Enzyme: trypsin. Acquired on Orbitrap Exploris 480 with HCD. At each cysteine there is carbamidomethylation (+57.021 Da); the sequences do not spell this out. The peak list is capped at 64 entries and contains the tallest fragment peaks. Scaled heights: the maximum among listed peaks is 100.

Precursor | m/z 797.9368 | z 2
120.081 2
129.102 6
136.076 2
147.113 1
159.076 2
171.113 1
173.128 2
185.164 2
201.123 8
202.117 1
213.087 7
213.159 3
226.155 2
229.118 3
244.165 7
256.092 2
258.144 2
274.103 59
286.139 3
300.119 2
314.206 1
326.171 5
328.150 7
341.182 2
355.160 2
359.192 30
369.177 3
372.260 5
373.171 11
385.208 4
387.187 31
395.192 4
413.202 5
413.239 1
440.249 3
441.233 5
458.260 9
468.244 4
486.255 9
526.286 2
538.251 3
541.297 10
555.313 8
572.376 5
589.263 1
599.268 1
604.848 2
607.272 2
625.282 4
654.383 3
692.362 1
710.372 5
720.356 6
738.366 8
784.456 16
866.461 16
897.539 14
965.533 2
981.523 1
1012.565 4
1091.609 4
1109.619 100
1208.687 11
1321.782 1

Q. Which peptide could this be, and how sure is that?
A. TGDIVPDLPDSLKPK 99%

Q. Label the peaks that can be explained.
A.
1109.619 y(10)
274.103 b(3)
387.187 b(4)
359.192 a(4)
784.456 y(7)
897.539 y(8)
1208.687 y(11)
541.297 int(PDSLK)
458.260 a(5)
486.255 b(5)
555.313 y(10)(2+)
201.123 int(SL)
244.165 y(2)
213.087 int(PD)
129.102 y(1)-H2O
326.171 int(PDL)
572.376 y(5)
372.260 y(3)
413.202 int(LPDS)
1012.565 y(9)
385.208 int(GDIV)
625.282 int(PDLPDS)
1091.609 y(10)-H2O
468.244 b(5)-H2O
286.139 int(GDI)
538.251 int(PDLPD)
369.177 b(4)-H2O
213.159 int(IV)
229.118 int(DI)
159.076 b(2)
185.164 int(IV-CO)
604.848 y(11)(2+)
300.119 int(PDS)
173.128 int(SL-CO)
226.155 y(2)-H2O
256.092 b(3)-H2O
147.113 y(1)
1321.782 y(12)

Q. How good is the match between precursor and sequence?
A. Calculated m/z: 797.9380; error: -1.5 ppm.